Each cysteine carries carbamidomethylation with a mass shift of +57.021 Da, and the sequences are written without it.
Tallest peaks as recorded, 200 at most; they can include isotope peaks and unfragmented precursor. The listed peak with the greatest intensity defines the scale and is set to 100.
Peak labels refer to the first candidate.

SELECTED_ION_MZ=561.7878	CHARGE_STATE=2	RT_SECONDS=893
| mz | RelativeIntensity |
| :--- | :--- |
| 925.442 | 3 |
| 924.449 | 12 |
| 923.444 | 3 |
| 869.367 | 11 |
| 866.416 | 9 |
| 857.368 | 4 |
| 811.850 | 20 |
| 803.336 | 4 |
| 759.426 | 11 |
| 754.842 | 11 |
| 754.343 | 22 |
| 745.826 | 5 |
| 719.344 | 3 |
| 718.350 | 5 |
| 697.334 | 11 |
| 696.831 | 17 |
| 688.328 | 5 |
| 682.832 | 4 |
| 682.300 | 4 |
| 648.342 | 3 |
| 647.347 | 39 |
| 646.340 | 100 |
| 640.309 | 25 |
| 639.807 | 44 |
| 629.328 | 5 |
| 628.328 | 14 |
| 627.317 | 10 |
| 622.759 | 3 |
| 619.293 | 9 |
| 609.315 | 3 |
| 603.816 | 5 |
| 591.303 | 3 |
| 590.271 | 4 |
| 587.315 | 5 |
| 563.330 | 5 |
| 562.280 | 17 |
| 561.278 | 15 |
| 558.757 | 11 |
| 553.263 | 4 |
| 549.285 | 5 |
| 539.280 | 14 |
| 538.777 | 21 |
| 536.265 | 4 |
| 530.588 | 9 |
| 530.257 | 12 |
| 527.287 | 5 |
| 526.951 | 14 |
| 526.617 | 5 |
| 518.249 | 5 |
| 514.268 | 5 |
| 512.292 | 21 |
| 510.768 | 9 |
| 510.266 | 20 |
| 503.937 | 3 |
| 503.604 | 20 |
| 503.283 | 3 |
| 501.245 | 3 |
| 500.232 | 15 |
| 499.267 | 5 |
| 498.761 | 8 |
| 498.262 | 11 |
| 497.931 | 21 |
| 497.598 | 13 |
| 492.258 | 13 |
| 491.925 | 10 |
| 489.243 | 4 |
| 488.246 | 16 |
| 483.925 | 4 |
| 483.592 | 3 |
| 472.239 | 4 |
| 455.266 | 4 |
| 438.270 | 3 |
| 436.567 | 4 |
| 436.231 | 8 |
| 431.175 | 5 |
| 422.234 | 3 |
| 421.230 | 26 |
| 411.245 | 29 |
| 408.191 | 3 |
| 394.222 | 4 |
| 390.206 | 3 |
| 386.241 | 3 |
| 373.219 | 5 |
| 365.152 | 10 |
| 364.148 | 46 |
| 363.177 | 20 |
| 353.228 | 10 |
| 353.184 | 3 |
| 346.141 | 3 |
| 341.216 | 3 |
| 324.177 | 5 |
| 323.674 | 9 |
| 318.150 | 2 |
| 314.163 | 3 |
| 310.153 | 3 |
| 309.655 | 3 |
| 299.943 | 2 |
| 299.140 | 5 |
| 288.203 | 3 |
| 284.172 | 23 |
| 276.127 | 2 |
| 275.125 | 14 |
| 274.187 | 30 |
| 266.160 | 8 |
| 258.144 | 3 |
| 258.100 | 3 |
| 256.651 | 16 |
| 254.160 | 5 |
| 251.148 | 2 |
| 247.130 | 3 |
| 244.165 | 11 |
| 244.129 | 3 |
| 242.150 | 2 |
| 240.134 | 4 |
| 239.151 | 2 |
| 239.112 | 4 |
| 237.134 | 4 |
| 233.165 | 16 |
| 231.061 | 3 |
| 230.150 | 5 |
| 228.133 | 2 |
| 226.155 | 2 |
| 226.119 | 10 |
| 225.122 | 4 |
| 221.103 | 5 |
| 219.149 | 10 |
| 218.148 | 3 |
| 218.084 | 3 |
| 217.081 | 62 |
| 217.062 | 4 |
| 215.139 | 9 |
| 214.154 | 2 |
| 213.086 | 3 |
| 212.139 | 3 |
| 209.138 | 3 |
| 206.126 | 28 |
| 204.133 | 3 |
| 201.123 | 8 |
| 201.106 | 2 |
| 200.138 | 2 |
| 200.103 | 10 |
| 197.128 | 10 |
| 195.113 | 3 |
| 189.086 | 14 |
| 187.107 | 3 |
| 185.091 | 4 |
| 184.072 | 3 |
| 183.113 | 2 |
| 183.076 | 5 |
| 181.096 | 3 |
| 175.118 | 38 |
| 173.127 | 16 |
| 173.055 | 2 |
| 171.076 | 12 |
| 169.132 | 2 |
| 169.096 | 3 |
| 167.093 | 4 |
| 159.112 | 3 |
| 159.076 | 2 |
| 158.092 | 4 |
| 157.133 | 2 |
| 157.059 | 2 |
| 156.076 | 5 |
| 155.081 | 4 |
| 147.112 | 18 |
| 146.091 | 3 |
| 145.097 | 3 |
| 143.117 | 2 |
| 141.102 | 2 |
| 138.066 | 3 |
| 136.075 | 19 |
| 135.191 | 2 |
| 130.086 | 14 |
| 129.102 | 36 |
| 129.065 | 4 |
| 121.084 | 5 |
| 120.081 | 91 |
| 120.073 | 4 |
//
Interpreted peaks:
mz,ion
147.11,y1 +K
284.17,y2 +H
421.23,y3 +H
549.29,y4 +Q
646.34,y5 +P
323.67,y5^2+
759.43,y6 +I
217.08,b2 +TD
364.15,b3 +F
129.10,y1-18
130.09,y1-17
266.16,y2-18
346.14,b3-18
189.09,a2
363.18,PQH internal
500.23,PQHH internal
120.08,imm F
121.08,imm F M+1
218.08,b2 M+1
324.18,y5^2+ M+1
365.15,b3 M+1
422.23,y3 M+1
647.35,y5 M+1
Sequences that fit:
1. TDFIPQHHK (confidence 0.99)
Modified residues: none
Molecular formula: C51H75N15O14
Monoisotopic mass: 1121.5618 Da
Precursor error: -0.7 ppm
Cleavages seen: 7 of 8
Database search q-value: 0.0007
Measured neutral mass: 1121.561 Da
Termini: one end was not made by the enzyme

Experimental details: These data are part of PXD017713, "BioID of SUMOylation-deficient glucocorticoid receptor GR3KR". The specimen is from Homo sapiens. Sample conditions: strain: Flp-In 293 T-REx; material: cells; genotype: BirA*-GR3KR SUMOylation-deficient glucocorticoid receptor (K277,293,703R), tetracycline-inducible; treatment: dexamethasone; time: 6 h; extract: Strep-Tactin biotin pull-down. Digest: trypsin. Instrument: LTQ Orbitrap Elite; fragmentation: HCD.